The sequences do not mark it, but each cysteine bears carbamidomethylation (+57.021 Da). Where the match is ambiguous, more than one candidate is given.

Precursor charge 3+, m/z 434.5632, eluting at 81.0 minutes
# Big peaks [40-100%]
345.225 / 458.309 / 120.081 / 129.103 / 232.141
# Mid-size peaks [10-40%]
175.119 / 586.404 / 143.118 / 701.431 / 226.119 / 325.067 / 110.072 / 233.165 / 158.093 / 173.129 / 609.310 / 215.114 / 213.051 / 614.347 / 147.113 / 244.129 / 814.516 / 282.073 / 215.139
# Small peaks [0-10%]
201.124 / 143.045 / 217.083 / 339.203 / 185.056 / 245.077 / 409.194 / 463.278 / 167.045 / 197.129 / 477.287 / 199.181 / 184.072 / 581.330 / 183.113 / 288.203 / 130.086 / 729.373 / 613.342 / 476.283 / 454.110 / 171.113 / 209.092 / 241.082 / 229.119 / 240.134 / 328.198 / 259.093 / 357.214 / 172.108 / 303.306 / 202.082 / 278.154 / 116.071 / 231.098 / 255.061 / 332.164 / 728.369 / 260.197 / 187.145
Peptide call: NDEELN(deam)KLLGR (confidence 0.99)
Error: +4.2 ppm | Share of listed intensity explained: 53% | Neutral mass: 1300.668 Da
Assigned peaks: [(143.12, "internal LG-CO"), (158.09, "y_1-NH3"), (171.11, "internal LG"), (175.12, "y_1"), (201.12, "internal LN(deam)-CO"), (202.08, "a_2"), (213.05, "b_2-NH3"), (215.11, "y_2-NH3"), (217.08, "internal DE-CO"), (229.12, "internal LN(deam)"), (231.10, "internal EE-CO"), (232.14, "y_2"), (241.08, "internal EE-H2O"), (244.13, "internal N(deam)K"), (245.08, "internal DE"), (259.09, "internal EE"), (328.20, "y_3-NH3"), (345.23, "y_3"), (357.21, "internal LN(deam)K"), (458.31, "y_4"), (463.28, "y_8-H2O 2+"), (586.40, "y_5"), (701.43, "y_6"), (814.52, "y_7")]

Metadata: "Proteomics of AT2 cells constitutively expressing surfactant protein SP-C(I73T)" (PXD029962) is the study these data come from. Sample species: Mus musculus. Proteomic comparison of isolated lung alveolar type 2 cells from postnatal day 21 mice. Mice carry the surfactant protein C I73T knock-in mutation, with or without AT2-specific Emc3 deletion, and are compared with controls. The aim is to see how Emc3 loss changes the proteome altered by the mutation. Experimental condition: strain: C57BL/6J; material: isolated lung alveolar type 2 cells; genotype: wild type (WT/CreERT). Proteolysis: trypsin. Recorded with HCD fragmentation (instrument: Q Exactive HF).